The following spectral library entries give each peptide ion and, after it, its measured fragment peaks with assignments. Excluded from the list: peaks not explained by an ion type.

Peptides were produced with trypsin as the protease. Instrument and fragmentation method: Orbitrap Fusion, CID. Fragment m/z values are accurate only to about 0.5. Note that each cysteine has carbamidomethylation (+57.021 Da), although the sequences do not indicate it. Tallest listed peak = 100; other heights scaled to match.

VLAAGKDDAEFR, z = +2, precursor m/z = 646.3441
```
540.3: 100 = b6
322.1: 26 = y2
752.4: 24 = y6 or b8-H2O
937.4: 23 = y8
1079.5: 20 = y10
522.2: 17 = y4
596.9: 15 = y11++
1080.6: 13 = y10 isotope
970.5: 12 = b10
1008.6: 12 = y9
504.7: 11 = y9++
541.2: 10 = b6 isotope
1009.6: 10 = y9 isotope
938.5: 10 = y8 isotope
880.5: 8 = y7
523.1: 8 = y4 isotope
```
Confidence: firm, 99%